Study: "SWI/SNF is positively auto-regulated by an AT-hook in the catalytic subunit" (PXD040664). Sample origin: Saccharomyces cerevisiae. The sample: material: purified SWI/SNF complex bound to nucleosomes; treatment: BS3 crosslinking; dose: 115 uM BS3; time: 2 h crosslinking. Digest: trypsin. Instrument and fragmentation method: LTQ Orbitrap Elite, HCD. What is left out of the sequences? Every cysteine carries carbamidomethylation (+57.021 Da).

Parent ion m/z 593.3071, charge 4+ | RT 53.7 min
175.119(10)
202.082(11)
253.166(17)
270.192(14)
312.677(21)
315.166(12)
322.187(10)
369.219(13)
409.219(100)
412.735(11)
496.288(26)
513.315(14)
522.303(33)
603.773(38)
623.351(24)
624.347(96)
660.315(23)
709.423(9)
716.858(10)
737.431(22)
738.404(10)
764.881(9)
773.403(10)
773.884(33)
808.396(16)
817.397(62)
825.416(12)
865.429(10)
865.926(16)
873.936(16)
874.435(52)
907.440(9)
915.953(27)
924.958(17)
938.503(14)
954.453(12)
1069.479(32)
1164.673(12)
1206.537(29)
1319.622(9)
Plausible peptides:
1. LRPEQLSNIIHDESDTISFR - 0.99
Elemental formula: C102H164N30O35; Mass error: +0.7 ppm; Bond coverage: 16 of 19; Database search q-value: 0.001; Protein's organism: Saccharomyces cerevisiae; Observed mass: 2369.199 Da
Assigned peaks: 409.219: y(3) | 624.347: b(5) | 817.397: y(14)^2+ | 874.435: b(15)^2+ | 603.773: y(10)^2+ | 522.303: y(4) | 773.884: y(13)^2+ | 1069.479: y(9) | 1206.537: y(10) | 915.953: b(16)-H2O^2+ | 496.288: b(4) | 623.351: y(5) | 660.315: y(11)^2+ | 737.431: b(6) | 312.677: b(5)^2+ | 924.958: b(16)^2+ | 253.166: b(2)-NH3 | 865.926: b(15)-NH3^2+ | 873.936: y(15)^2+ | 270.192: b(2) | 938.503: b(8) | 369.219: b(6)^2+ | 825.416: y(7) | 1164.673: b(10) | 315.166: internal LSN | 954.453: y(8) | 412.735: b(7)^2+ | 202.082: internal SN | 716.858: y(12)^2+ | 865.429: b(15)-H2O^2+ | 175.119: y(1) | 322.187: y(2) | 773.403: b(13)^2+ | 1319.622: y(11)